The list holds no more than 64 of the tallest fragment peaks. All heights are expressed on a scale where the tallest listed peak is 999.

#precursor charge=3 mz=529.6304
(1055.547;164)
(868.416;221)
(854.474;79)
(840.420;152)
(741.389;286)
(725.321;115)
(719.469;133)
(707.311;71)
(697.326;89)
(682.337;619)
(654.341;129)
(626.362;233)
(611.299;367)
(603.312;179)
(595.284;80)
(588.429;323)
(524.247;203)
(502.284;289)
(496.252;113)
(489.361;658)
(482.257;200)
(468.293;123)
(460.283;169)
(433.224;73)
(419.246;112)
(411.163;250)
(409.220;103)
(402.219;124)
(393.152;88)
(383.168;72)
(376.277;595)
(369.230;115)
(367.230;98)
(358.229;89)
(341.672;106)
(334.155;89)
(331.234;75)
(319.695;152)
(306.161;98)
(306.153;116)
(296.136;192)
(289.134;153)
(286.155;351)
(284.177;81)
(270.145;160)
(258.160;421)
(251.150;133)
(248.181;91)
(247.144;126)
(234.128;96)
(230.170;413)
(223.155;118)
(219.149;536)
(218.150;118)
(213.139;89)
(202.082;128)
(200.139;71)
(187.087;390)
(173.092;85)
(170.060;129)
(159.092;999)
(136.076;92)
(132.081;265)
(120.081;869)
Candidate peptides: {"[+229.1629]-HDEAWMVLK[+229.1629]": "firm, 99%"}
Elemental formula: C67[13C]8H117N15[15N]2O18S
Calculated mass: 1585.8692 Da
Explained intensity: 38%
Backbone bonds with an ion: 8 of 8
Protein's organism: Rattus norvegicus
Observed mass: 1585.869 Da
Order taken from the database: none
Annotation: 159.09 is imm. W, 489.36 is y2, 682.34 is b4, 376.28 is y1, 230.17 is cleaved tag, 611.30 is b3, 588.43 is y3, 868.42 is b5, 482.26 is b2, 840.42 is a5, 719.47 is y4, 654.34 is a4, 306.15 is b3 2+, 341.67 is b4 2+, 367.23 is b1

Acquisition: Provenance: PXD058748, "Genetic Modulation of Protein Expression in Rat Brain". The sample derives from Rattus norvegicus. Sample details: material: whole brain. Digestion enzyme: trypsin. The measurements used Orbitrap Fusion as the mass spectrometer and HCD for fragmentation.